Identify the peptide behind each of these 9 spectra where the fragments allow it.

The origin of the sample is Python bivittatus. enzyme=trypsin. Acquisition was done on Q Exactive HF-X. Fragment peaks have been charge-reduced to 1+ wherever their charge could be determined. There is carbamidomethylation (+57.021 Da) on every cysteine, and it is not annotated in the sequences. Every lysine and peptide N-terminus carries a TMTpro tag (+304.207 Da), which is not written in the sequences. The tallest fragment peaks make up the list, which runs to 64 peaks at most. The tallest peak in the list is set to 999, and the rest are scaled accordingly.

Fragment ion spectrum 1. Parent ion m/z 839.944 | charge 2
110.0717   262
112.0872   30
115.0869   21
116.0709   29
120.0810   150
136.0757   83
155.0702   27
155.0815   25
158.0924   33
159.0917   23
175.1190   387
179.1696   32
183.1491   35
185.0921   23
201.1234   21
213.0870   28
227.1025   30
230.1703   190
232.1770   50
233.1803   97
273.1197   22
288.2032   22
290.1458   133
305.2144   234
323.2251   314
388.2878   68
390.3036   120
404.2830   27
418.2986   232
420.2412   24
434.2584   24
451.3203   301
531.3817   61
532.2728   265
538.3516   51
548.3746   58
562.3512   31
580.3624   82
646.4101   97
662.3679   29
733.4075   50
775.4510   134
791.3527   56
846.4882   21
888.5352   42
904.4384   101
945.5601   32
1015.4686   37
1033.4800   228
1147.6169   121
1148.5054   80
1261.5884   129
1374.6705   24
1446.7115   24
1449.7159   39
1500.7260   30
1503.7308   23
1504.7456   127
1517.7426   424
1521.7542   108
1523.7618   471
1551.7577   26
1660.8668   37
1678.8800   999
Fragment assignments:
175.1190 → y1 +R
290.1458 → y2 +D
532.2728 → y4 +IE
791.3527 → y7 +GSD
904.4384 → y8 +I
1033.4800 → y9 +E
1148.5054 → y10 +D
1261.5884 → y11 +L
418.2986 → b1 +I
531.3817 → b2 +L
646.4101 → b3 +D
775.4510 → b4 +E
888.5352 → b5 +I
945.5601 → b6 +G
1147.6169 → b8 +SD
158.0924 → y1-NH3
273.1197 → y2-NH3
1015.4686 → y9-H2O
390.3036 → a1
1678.8800 → precursor
112.0872 → immonium R-NH3
305.2144 → tag ion
Likeliest peptide: ILDEIGSDIEDR - 0.99
Bond coverage: 9 of 11 | Species: Python bivittatus | Termini: one end was not made by the enzyme

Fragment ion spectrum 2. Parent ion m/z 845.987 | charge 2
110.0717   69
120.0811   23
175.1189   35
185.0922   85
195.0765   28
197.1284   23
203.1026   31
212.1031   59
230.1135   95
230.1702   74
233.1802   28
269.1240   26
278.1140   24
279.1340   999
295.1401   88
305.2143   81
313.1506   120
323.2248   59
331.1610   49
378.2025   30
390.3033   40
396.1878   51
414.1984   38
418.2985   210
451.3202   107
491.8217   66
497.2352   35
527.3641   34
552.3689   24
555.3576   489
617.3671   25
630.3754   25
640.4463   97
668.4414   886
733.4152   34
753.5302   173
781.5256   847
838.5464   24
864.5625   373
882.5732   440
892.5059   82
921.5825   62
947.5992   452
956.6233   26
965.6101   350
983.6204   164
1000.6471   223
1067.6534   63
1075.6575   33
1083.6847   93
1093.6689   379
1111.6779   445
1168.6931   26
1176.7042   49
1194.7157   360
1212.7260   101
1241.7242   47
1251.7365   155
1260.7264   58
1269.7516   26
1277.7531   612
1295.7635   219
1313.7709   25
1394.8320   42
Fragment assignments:
279.1340 → y2 +PY
378.2025 → y3 +V
418.2985 → b1 +I
555.3576 → b2 +H
668.4414 → b3 +L
781.5256 → b4 +I
882.5732 → b5 +T
983.6204 → b6 +T
1111.6779 → b7 +Q
1212.7260 → b8 +T
1313.7709 → b9 +T
864.5625 → b5-H2O
965.6101 → b6-H2O
1093.6689 → b7-H2O
1194.7157 → b8-H2O
1295.7635 → b9-H2O
1394.8320 → b10-H2O
390.3033 → a1
527.3641 → a2
640.4463 → a3
753.5302 → a4
1083.6847 → a7
185.0922 → int. TT-H2O
197.1284 → int. VP
203.1026 → int. TT
212.1031 → int. TQ-H2O
230.1135 → int. TQ
313.1506 → int. TTQ-H2O
331.1610 → int. TTQ
110.0717 → immonium H
305.2143 → tag ion
Likeliest peptide: IHLITTQTTVPY - 0.99
Bond coverage: 10 of 11 | Species: Python bivittatus | Termini: one end was not made by the enzyme

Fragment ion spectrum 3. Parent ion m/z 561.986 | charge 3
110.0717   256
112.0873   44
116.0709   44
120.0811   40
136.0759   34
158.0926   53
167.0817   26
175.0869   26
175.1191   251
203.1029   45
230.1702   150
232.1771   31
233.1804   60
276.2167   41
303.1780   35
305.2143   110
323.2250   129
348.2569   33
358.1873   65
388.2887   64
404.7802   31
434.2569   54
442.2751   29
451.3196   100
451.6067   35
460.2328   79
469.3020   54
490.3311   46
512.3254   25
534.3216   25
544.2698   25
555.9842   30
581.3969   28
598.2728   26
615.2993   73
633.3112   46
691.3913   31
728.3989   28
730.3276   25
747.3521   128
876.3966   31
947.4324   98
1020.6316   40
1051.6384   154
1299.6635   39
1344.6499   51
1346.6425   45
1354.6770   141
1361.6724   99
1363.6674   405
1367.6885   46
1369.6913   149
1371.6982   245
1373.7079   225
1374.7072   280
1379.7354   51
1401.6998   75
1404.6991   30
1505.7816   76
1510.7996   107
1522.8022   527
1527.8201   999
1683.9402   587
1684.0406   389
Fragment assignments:
175.1191 → y1 +R
303.1780 → y2 +Q
633.3112 → y4 +W[Oxidation]Q
747.3521 → y5 +N
876.3966 → y6 +E
947.4324 → y7 +A
404.7802 → b2^2+ +KA
469.3020 → b3^2+ +E
1051.6384 → b4 +N
691.3913 → b6^2+ +W[Oxidation]Q
158.0926 → y1-NH3
615.2993 → y4-H2O
730.3276 → y5-NH3
555.9842 → precursor-H2O^3+
1683.9402 → precursor
112.0873 → immonium R-NH3
305.2143 → tag ion
Likeliest peptide: KAENW[Oxidation]QQR - 0.40 or something unlisted - 0.60

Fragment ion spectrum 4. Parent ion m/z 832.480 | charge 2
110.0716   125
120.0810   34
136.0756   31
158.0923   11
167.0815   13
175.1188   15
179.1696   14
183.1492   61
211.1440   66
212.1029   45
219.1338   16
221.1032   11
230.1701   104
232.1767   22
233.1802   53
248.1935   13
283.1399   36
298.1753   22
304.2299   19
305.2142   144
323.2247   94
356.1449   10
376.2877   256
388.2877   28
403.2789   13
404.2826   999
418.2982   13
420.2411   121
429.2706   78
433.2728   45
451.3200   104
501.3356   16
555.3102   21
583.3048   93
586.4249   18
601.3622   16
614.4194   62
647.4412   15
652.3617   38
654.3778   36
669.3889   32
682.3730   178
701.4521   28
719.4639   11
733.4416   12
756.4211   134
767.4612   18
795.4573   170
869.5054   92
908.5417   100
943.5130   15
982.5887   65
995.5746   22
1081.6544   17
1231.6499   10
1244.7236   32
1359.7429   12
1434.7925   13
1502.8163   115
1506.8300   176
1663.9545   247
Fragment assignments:
451.3200 → y1 +K
669.3889 → y2 +W[Dioxidation]
756.4211 → y3 +S
869.5054 → y4 +I
982.5887 → y5 +I
1081.6544 → y6 +V
1244.7236 → y7 +Y
420.2411 → b1 +D
583.3048 → b2 +Y
682.3730 → b3 +V
795.4573 → b4 +I
908.5417 → b5 +I
995.5746 → b6 +S
652.3617 → y2-NH3
555.3102 → a2
654.3778 → a3
767.4612 → a4
1663.9545 → precursor
136.0756 → immonium Y
305.2142 → tag ion
Likeliest peptide: DYVIISW[Dioxidation]K - 0.90
Bond coverage: 7 of 7 | Species: Python bivittatus

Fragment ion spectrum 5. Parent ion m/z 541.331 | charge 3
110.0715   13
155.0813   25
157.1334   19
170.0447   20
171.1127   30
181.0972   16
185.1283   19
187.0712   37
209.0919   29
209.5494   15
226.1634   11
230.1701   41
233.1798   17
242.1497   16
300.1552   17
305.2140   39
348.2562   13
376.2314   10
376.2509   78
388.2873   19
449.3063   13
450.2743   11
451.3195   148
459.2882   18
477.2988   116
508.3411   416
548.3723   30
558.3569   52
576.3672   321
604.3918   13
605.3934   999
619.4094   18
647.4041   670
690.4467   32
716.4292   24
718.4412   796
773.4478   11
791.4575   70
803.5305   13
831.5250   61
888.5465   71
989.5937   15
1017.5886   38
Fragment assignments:
451.3195 → y1 +K
226.1634 → y1^2+
508.3411 → y2 +G
605.3934 → y3 +P
791.4575 → y5 +GE
376.2509 → b1 +A
477.2988 → b2 +T
576.3672 → b3 +V
647.4041 → b4 +A
718.4412 → b5 +A
831.5250 → b6 +I
888.5465 → b7 +G
1017.5886 → b8 +E
716.4292 → y4-H2O
773.4478 → y5-H2O
459.2882 → b2-H2O
558.3569 → b3-H2O
348.2562 → a1
449.3063 → a2
548.3723 → a3
619.4094 → a4
690.4467 → a5
803.5305 → a6
989.5937 → a8
155.0813 → int. PG
157.1334 → int. AI-CO
171.1127 → int. VA
185.1283 → int. AI
187.0712 → int. GE
242.1497 → int. VAA
300.1552 → int. IGE
305.2140 → tag ion
Likeliest peptide: ATVAAIGEPGK - 0.99
Bond coverage: 10 of 10 | Species: Python bivittatus | Termini: one end was not made by the enzyme

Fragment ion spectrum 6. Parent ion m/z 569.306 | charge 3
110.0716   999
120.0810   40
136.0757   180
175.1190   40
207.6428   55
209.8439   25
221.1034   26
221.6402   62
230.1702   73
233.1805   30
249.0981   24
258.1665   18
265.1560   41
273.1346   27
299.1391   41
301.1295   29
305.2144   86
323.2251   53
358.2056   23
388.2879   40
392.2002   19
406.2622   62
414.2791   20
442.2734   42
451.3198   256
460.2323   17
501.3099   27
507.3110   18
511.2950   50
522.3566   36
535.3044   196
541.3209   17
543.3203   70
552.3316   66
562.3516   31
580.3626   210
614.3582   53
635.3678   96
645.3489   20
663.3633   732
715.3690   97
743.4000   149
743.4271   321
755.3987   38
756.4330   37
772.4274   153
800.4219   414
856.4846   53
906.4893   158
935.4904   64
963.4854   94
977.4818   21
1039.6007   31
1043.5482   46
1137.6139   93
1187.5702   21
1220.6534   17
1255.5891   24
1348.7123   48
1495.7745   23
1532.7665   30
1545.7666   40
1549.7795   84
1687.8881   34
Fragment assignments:
451.3198 → y1 +K
580.3626 → y2 +E
743.4271 → y3 +Y
906.4893 → y4 +Y
1043.5482 → y5 +H
406.2622 → b1 +T
535.3044 → b2 +Q[Deamidated]
663.3633 → b3 +Q
800.4219 → b4 +H
963.4854 → b5 +Y
1255.5891 → b7 +YE
562.3516 → y2-H2O
645.3489 → b3-H2O
392.2002 → b4-NH3^2+
507.3110 → a2
635.3678 → a3
772.4274 → a4
935.4904 → a5
273.1346 → int. HY-CO
301.1295 → int. HY
110.0716 → immonium H
136.0757 → immonium Y
305.2144 → tag ion
Likeliest peptide: TQ[Deamidated]QHYYEK - 0.98
Bond coverage: 7 of 7 | Species: Oryctolagus cuniculus

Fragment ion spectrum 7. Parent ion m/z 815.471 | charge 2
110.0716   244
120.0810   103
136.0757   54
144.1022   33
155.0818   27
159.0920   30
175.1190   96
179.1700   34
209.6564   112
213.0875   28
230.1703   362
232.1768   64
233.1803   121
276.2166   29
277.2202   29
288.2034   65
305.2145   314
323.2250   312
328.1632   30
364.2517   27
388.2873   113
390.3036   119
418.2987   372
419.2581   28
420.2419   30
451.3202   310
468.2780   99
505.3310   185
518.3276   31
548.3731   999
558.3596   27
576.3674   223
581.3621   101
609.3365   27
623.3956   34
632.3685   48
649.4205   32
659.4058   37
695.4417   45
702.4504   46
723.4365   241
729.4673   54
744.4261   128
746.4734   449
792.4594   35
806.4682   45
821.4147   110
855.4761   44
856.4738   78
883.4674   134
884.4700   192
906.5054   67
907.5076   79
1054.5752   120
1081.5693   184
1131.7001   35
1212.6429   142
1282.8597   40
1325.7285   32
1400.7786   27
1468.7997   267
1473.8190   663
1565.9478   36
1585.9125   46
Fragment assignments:
451.3202 → y1 +K
548.3731 → y2 +P
649.4205 → y3 +T
746.4734 → y4 +P
906.5054 → y5 +C
418.2987 → b1 +L
505.3310 → b2 +S
576.3674 → b3 +A
723.4365 → b4 +F
883.4674 → b5 +C
1081.5693 → b7 +PT
558.3596 → b3-H2O
390.3036 → a1
695.4417 → a4
855.4761 → a5
120.0810 → immonium F
305.2145 → tag ion
856.4738 → a5 13C
884.4700 → b5 13C
907.5076 → y5 13C
Likeliest peptide: LSAFCPTPK isolated at M+1 - 0.99
Bond coverage: 8 of 8 | Species: Python bivittatus

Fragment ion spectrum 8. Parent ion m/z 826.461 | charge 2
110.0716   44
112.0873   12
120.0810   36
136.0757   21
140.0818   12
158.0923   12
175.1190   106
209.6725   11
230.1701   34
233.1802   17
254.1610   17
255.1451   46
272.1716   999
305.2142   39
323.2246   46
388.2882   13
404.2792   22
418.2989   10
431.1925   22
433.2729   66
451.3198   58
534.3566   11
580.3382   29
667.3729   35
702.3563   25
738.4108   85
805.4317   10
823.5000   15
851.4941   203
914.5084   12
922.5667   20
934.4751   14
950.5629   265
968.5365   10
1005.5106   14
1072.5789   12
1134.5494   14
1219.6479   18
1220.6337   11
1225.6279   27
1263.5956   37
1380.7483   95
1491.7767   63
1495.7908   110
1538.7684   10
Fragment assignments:
175.1190 → y1 +R
272.1716 → y2 +P
702.3563 → y6
914.5084 → y8 +LV
1072.5789 → y10 +SA
1219.6479 → y11 +F
433.2729 → b1 +Q
580.3382 → b2 +F
667.3729 → b3 +S
738.4108 → b4 +A
851.4941 → b5 +L
950.5629 → b6 +V
1380.7483 → b10
158.0923 → y1-NH3
254.1610 → y2-H2O
255.1451 → y2-NH3
823.5000 → a5
922.5667 → a6
431.1925 → int. PAFD
112.0873 → immonium R-NH3
120.0810 → immonium F
305.2142 → tag ion
Likeliest peptide: QFSALVPAFDPR - 0.99
Bond coverage: 8 of 11 | Species: Python bivittatus

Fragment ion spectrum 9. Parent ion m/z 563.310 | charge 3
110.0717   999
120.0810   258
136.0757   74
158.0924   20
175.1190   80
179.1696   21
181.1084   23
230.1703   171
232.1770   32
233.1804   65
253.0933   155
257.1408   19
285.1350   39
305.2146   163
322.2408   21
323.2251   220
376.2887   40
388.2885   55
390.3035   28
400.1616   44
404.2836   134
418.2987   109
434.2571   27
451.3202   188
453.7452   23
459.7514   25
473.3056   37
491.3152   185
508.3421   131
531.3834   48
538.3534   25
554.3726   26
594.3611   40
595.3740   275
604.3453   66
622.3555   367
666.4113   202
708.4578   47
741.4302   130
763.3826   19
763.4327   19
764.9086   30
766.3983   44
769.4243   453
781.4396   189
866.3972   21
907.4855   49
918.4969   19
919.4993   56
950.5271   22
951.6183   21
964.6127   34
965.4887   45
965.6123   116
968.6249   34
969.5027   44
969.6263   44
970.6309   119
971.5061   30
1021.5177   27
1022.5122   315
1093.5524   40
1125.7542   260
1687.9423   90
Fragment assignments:
451.3202 → y1 +K
508.3421 → y2 +G
595.3740 → y3 +S
666.4113 → y4 +A
781.4396 → y5 +D
918.4969 → y6 +H
459.7514 → y6^2+
404.2836 → b1 +V
491.3152 → b2 +S
622.3555 → b3 +M
769.4243 → b4 +F
453.7452 → b5^2+ +H
1021.5177 → b6 +D
763.4327 → y5-H2O
473.3056 → b2-H2O
604.3453 → b3-H2O
376.2887 → a1
594.3611 → a3
741.4302 → a4
253.0933 → int. HD
257.1408 → int. FH-CO
285.1350 → int. FH
400.1616 → int. FHD
110.0717 → immonium H
120.0810 → immonium F
305.2146 → tag ion
919.4993 → y6 13C
1022.5122 → b6 13C
Likeliest peptide: VSMFHDASGK isolated at M+1 - 0.99
Bond coverage: 9 of 9 | Species: Python bivittatus